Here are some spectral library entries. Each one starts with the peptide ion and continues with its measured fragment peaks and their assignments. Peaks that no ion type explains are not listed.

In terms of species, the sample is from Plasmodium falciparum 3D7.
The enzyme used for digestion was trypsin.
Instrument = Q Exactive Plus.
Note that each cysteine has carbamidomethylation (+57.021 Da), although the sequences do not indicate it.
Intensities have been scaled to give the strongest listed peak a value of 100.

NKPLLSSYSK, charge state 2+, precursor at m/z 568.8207
129.103 74 y1-H2O
130.087 4 y1-NH3
136.076 7 immonium Y
147.113 8 y1
183.150 7 internal-PL-CO
201.124 1 internal-LS
211.145 8 internal-PL
216.134 2 y2-H2O
225.136 7 b2-H2O
226.119 34 b2-NH3
234.145 6 y2
243.146 10 b2
324.229 4 internal-PLL
397.210 3 y3
411.261 3 internal-PLLS
447.751 7 y8 2+
484.242 5 y4
498.295 2 internal-PLLSS
560.310 3 parent-NH3 2+
571.274 11 y5
661.355 3 internal-PLLSSY
666.345 2 y6-H2O
684.357 12 y6
797.442 7 y7
876.487 6 y8-H2O
894.496 100 y8
Match confidence: 0.99

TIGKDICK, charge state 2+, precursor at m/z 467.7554
129.103 100 y1-H2O
130.087 45 y1-NH3
147.113 72 y1
187.145 94 a2
215.139 10 b2
307.145 13 y2
360.691 6 y6 2+
417.230 6 y7 2+
535.253 8 y4
702.366 5 y6-H2O
720.372 53 y6
Match confidence: 0.99